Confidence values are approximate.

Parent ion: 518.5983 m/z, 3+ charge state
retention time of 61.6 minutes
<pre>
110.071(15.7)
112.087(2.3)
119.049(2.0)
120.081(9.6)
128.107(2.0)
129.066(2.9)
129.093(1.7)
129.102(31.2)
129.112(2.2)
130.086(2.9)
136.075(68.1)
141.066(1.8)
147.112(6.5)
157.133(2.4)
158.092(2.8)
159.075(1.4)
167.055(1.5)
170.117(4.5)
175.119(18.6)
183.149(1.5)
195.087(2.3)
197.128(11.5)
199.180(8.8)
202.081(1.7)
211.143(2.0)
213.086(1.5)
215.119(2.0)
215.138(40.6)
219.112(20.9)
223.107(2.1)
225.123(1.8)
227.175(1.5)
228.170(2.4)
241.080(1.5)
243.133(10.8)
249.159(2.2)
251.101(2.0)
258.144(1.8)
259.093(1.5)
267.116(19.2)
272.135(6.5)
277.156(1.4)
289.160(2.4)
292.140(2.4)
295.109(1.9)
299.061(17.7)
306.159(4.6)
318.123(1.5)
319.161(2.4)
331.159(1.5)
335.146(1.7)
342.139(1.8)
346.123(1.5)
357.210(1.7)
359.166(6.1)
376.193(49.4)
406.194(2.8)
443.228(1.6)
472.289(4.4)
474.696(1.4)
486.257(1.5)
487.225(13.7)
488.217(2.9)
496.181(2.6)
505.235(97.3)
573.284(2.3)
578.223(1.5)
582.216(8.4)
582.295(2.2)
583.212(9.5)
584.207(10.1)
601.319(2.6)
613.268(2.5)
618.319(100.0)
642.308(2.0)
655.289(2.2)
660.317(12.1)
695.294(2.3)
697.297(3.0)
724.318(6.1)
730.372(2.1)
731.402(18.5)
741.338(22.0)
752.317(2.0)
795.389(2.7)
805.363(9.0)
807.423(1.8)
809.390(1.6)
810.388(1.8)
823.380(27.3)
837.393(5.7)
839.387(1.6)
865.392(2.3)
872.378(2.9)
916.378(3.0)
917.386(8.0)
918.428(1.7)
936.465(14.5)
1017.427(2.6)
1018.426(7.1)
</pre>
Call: VKEESSYLLESNR
Probability: 98%
Could also be: n/a
PTMs: none | Share of listed intensity explained: 64% | Bond coverage: 11 of 12 | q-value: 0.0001 | Protein's organism: Mus musculus | Observed mass: 1552.773 Da | Order not shown by the fragments: V1-K2
Ions assigned:
112.087	immonium R-NH3
129.112	immonium R
136.075	immonium Y
158.092	y1-NH3
175.119	y1
199.180	internal LL-CO
202.081	internal SN
211.143	b2-NH3
215.138	internal LE-CO
223.107	internal SY-CO
225.123	internal LE-H2O
227.175	internal LL
228.170	b2
241.080	internal EE-H2O
243.133	internal LE
249.159	internal YL-CO
251.101	internal SY
258.144	internal KE
259.093	internal EE
272.135	y2-NH3
277.156	internal YL
289.160	y2
346.123	internal EES
357.210	b3
359.166	y3-NH3
376.193	y3
486.257	b4
487.225	y4-H2O
505.235	y4
573.284	b5
618.319	y5
642.308	b6-H2O
660.317	b6
731.402	y6
795.389	a7
805.363	b7-H2O
823.380	b7
936.465	b8

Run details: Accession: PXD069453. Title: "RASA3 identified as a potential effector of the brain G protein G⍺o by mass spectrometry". Organism: Mus musculus. Sample conditions: material: whole brain lysate immunoprecipitate; treatment: anti-Gαo IP, GTPγS; dose: 100 µM nucleotide; extract: gel plug in-gel tryptic digest. Protease used: trypsin. For these measurements the instrument was Q Exactive Plus.